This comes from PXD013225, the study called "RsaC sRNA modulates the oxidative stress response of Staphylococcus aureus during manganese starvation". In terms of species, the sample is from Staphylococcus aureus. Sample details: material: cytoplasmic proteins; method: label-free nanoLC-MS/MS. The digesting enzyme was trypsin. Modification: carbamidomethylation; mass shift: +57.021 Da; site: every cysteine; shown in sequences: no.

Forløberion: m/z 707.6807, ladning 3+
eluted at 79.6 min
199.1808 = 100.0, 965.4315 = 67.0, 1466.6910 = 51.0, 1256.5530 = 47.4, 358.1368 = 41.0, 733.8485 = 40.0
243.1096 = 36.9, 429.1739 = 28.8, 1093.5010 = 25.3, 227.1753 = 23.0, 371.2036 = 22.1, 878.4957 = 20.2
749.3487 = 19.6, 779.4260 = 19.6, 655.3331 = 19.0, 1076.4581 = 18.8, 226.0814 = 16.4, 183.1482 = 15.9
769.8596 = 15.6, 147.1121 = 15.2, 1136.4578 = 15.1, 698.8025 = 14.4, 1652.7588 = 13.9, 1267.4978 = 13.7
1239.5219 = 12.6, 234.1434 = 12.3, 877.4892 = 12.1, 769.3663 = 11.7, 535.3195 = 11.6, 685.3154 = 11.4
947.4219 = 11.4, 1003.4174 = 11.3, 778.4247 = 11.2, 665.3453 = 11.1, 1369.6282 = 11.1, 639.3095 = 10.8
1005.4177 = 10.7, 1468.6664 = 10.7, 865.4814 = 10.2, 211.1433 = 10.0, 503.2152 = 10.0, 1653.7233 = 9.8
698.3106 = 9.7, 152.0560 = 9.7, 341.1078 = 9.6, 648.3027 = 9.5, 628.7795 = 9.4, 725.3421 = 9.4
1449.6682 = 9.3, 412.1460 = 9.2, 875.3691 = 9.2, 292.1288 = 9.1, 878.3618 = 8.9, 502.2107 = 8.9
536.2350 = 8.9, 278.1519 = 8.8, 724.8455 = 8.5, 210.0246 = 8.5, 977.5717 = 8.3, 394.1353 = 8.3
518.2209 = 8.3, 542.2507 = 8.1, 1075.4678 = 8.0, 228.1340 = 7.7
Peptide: IINQDAPIYQSETNYHSK
Estimated probability: 99%
Modified residues: none
Elemental formula: C93H141N25O32
Calculated monoisotopic mass: 2120.0174 Da
Precursor error: +1.3 ppm
Explained intensity: 68%
Backbone bonds with an ion: 13 of 17
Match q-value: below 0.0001
Order not shown by the fragments: N3-Q4, S11-E12, N14-Y15
Fragment assignments: 199.1808 a2, 965.4315 y8, 1466.6910 y12, 1256.5530 y10, 358.1368 internal NQD, 733.8485 y12²⁺, 243.1096 internal NQ, 429.1739 internal NQDA, 1093.5010 y9, 227.1753 b2, 371.2036 y3, 749.3487 y6, 655.3331 b6, 1076.4581 y9-NH3, 183.1482 internal PI-CO, 147.1121 y1, 1652.7588 y14, 1239.5219 y10-NH3, 234.1434 y2, 769.3663 y13²⁺, 685.3154 y11²⁺, 947.4219 y8-H2O, 1369.6282 y11, 865.4814 b8, 211.1433 internal PI, 648.3027 y5, 628.7795 y10²⁺, 725.3421 y12-NH3²⁺, 1449.6682 y12-NH3, 292.1288 internal YQ, 724.8455 y12-H2O²⁺, 1075.4678 y9-H2O, 228.1340 internal IN